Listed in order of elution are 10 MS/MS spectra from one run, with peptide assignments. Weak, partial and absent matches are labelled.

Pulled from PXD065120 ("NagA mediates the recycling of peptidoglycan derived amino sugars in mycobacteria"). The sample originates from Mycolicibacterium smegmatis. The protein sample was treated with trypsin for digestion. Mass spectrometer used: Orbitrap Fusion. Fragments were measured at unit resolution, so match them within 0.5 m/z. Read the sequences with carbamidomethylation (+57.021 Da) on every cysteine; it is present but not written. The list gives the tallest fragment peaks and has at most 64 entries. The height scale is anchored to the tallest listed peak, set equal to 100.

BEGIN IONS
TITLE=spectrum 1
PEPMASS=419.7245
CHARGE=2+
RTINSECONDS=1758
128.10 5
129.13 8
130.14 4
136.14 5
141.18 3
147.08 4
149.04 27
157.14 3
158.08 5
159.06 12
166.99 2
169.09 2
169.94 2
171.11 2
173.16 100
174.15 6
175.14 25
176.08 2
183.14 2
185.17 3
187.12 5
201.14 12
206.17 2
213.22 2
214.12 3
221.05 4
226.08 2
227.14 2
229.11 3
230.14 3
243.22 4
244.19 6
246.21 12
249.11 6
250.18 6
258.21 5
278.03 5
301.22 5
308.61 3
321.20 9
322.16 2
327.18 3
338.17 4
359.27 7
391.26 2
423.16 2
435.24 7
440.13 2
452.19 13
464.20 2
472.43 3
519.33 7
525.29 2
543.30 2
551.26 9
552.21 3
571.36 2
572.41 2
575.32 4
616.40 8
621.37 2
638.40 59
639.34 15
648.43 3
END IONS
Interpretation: no confident match
Precursor neutral mass: 837.434 Da

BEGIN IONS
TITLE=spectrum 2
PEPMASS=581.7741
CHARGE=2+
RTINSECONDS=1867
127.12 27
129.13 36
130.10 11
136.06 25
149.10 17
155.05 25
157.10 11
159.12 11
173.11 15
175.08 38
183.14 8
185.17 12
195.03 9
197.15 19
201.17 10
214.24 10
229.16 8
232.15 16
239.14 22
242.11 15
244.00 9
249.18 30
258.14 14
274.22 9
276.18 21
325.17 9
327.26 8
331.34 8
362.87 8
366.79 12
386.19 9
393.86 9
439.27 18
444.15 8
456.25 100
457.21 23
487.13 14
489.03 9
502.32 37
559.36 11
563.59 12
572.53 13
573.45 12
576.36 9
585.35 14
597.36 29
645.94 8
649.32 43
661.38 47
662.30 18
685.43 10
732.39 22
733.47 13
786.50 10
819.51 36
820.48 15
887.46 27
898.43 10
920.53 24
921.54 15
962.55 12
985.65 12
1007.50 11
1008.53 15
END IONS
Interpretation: unidentified
Precursor neutral mass: 1161.534 Da

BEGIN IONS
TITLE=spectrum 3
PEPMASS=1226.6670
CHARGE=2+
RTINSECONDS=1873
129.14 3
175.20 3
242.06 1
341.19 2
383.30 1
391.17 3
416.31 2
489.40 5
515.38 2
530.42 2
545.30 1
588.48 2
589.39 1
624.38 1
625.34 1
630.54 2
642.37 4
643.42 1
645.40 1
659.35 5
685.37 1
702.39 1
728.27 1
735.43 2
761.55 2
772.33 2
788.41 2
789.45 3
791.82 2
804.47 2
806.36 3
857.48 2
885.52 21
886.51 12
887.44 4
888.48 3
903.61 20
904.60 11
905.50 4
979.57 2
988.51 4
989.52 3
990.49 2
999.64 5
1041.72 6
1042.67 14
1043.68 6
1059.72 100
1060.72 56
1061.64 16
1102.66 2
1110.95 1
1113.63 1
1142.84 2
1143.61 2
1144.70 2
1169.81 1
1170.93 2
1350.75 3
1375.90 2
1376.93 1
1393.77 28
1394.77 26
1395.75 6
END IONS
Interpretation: TLAPGGAVVVGGAVDSSELLRGRDR (fairly high)
Intensity explained: 11%
Protein's organism: Mycolicibacterium smegmatis
Precursor neutral mass: 2451.319 Da
Labelled peaks: y1 (175.20), y5 (659.35), y7 (885.52), y5-NH3 (642.37), y5-NH3 iso1 (643.42), y7 iso1 (886.51)

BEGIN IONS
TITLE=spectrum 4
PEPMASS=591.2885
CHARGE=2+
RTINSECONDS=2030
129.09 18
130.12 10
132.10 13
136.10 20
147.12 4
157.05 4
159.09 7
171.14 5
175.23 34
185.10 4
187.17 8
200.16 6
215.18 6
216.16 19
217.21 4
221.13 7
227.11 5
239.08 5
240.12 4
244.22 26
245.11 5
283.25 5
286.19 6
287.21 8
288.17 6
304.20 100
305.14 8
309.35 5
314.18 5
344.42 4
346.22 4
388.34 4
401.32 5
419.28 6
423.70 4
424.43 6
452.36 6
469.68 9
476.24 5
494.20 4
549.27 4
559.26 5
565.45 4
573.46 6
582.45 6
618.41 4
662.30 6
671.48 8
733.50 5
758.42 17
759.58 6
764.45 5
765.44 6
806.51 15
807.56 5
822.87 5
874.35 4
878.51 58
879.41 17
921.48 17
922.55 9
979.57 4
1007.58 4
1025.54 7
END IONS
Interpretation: GWYSIRDER (fairly high)
Intensity explained: 60%
Precursor neutral mass: 1180.562 Da
Labelled peaks: y1 (175.23), y2 (304.20), y3 (419.28), y7++ (469.68), b2 (244.22), b4 (494.20), b7 (878.51), b8 (1007.58), y2-H2O (286.19), y2-NH3 (287.21), y3-H2O (401.32), y5-NH3 (671.48), y6-NH3 (758.42), y7-NH3 (921.48), b4-H2O (476.24), a2 (216.16), a8 (979.57), imm Y (136.10), imm W (159.09), y6-NH3 iso1 (759.58), b7 iso1 (879.41), y7-NH3 iso1 (922.55)

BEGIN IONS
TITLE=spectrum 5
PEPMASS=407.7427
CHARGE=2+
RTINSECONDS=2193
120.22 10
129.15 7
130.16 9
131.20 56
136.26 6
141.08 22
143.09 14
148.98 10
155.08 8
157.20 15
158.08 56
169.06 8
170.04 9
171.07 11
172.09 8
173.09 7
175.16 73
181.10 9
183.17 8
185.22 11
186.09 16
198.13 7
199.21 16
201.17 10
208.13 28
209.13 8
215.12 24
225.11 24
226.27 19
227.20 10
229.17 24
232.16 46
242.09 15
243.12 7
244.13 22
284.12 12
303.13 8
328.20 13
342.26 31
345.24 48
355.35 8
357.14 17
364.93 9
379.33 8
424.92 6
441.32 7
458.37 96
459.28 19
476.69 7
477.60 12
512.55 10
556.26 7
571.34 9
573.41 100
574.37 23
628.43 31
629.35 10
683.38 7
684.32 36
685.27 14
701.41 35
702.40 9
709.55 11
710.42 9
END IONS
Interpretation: LQDLIGR (fairly high)
Intensity explained: 51%
Precursor neutral mass: 813.471 Da
Labelled peaks: y1 (175.16), y2 (232.16), y3 (345.24), y4 (458.37), y5 (573.41), y6 (701.41), b2 (242.09), b3 (357.14), y1-H2O (157.20), y1-NH3 (158.08), y2-NH3 (215.12), y3-NH3 (328.20), y4-NH3 (441.32), y5-NH3 (556.26), y6-H2O (683.38), b2-NH3 (225.11), y4 iso1 (459.28), y5 iso1 (574.37), y6 iso1 (702.40)

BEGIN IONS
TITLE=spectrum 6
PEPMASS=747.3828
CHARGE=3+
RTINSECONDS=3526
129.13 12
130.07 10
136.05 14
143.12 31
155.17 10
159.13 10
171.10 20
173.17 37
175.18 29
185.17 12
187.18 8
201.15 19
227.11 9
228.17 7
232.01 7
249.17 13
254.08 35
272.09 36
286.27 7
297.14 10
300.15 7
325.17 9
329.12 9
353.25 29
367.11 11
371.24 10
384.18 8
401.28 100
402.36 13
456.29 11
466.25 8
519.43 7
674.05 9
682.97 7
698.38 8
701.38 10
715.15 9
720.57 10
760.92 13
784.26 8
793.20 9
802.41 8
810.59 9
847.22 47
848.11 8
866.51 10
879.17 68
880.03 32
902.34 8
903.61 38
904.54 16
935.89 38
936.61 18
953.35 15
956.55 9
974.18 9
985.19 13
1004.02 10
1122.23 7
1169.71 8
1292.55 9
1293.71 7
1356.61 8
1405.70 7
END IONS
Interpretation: GITVLGDRPPM(ox)VSVTNADPER (high)
Intensity explained: 49%
Protein's organism: Mycolicibacterium smegmatis
Precursor neutral mass: 2239.127 Da
Labelled peaks: y1 (175.18), y3 (401.28), y3++ (201.15), y6 (701.38), y7 (802.41), y13++ (715.15), y14++ (793.20), y16++ (879.17), y17++ (935.89), y18++ (985.19), b2 (171.10), b3 (272.09), b4 (371.24), y2-H2O (286.27), y3-NH3 (384.18), b3-H2O (254.08), b4-H2O (353.25), b5-H2O (466.25), a2 (143.12), a5 (456.29), y3 iso1 (402.36)

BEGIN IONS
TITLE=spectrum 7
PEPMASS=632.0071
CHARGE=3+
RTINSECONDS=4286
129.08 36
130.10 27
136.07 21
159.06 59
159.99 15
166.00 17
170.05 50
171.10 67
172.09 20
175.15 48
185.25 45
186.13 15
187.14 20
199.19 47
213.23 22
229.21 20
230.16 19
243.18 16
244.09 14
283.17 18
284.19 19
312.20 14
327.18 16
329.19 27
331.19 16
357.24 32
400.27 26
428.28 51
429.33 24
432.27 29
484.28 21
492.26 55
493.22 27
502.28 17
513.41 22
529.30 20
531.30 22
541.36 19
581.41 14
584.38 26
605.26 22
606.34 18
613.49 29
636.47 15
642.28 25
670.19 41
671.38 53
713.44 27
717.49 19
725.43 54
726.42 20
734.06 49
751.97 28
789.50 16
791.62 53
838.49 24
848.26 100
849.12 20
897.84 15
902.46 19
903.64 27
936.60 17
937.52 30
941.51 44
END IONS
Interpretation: KQPPGDRLGPYERPQR (low); alternatively KGAEAANAVAATLELHASLG (very low)
More than one sequence is compatible with the scan.
Precursor neutral mass: 1892.999 Da
Labelled peaks (first sequence): y1 (175.15), y3 (400.27), y6 (848.26), y10++ (636.47), b2++ (129.08), b6++ (312.20), b12++ (670.19), a2 (229.21), b6-H2O or b11++ (605.26), imm Y (136.07), y6 iso1 (849.12)

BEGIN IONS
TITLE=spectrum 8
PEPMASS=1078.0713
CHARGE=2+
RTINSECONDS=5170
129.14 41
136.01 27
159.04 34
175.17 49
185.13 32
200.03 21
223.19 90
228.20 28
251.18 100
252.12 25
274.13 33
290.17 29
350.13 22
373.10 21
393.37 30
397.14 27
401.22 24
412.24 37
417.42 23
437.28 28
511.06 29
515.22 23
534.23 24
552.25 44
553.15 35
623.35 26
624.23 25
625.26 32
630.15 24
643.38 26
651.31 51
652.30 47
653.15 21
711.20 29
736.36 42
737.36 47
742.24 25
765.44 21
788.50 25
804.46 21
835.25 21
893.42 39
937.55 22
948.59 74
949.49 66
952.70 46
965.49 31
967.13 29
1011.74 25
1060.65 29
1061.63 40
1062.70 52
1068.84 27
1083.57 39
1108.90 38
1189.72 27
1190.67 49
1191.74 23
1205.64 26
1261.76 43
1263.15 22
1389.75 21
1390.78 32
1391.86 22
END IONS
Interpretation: GVNIPADVQAATISNSILTDR (medium)
Precursor neutral mass: 2154.128 Da
Labelled peaks: y1 (175.17), y2 (290.17), y11 (1190.67), y12 (1261.76), y13 (1389.75), b6 (552.25), b10 (965.49), y3-H2O (373.10), b6-H2O (534.23), a2 (129.14), a10 (937.55), y11 iso1 (1191.74)

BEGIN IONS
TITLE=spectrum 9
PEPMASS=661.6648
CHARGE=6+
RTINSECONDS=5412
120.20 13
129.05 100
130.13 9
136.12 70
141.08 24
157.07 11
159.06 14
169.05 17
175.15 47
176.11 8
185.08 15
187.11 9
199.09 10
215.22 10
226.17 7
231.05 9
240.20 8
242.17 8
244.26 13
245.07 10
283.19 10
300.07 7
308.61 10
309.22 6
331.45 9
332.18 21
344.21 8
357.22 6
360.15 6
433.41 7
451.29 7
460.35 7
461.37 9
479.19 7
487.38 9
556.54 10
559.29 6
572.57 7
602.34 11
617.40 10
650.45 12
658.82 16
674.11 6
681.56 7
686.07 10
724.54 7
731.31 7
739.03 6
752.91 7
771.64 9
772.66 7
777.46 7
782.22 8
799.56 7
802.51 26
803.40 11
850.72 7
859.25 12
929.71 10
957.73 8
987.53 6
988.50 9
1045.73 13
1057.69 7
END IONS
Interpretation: unassigned
Precursor neutral mass: 3963.945 Da

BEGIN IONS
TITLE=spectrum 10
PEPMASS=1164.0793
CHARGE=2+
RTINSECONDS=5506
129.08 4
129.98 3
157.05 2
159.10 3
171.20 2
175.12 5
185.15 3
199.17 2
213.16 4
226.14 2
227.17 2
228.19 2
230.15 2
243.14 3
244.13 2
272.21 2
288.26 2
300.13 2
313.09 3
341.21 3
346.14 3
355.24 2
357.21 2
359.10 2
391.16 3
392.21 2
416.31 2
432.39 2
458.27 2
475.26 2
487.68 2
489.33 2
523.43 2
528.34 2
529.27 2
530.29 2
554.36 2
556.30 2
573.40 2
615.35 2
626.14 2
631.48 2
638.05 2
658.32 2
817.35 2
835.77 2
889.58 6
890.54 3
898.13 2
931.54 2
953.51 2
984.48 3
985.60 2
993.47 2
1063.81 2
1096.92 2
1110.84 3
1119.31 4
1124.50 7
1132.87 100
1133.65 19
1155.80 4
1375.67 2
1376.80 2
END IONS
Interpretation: VALAAAGWDTEVQRFPNPNDR (medium)
Precursor neutral mass: 2326.144 Da
Labelled peaks: y1 (175.12), b2 (171.20), y1-H2O (157.05), imm W (159.10)